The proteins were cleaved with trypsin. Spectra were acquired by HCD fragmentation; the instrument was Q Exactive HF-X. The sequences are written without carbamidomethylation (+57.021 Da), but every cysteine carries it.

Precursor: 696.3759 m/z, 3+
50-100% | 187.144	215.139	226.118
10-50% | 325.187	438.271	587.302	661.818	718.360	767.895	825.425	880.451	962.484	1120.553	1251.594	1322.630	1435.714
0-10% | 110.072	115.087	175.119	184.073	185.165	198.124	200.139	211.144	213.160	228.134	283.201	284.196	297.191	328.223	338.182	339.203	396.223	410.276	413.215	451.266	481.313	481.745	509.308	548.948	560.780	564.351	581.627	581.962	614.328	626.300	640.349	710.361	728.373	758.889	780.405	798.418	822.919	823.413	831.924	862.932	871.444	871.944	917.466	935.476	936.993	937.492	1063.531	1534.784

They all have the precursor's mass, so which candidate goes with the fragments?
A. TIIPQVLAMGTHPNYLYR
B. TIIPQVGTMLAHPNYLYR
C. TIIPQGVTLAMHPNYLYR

Option A. How many b and y ions does each candidate match? 25 for A, 18 for B and 16 for C.

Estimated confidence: near certain, 99%
Peaks accounted for:
  175.119 y1
  338.182 y2
  451.266 y3
  614.328 y4
  728.373 y5
  825.425 y6
  413.215 y6(2+)
  962.484 y7
  481.745 y7(2+)
  1063.531 y8
  1120.553 y9
  560.780 y9(2+)
  1251.594 y10
  626.300 y10(2+)
  1322.630 y11
  661.818 y11(2+)
  1435.714 y12
  718.360 y12(2+)
  1534.784 y13
  767.895 y13(2+)
  831.924 y14(2+)
  880.451 y15(2+)
  587.302 y15(3+)
  936.993 y16(2+)
  215.139 b2
  328.223 b3
  758.889 y13-18(2+)
  822.919 y14-18(2+)
  823.413 y14-17(2+)
  871.444 y15-18(2+)
  871.944 y15-17(2+)
  187.144 a2
  185.165 VL-28 internal
  198.124 PQ-28 internal
  200.139 QV-28 internal
  211.144 IP internal
  213.160 VL internal
  226.118 PQ internal
  228.134 QV internal
  284.196 VLA internal
  325.187 PQV internal
  339.203 IPQ internal
  438.271 IPQV internal
  509.308 PQVLA internal
  640.349 PQVLAM internal
  110.072 imm H
  937.492 y16(2+) M+1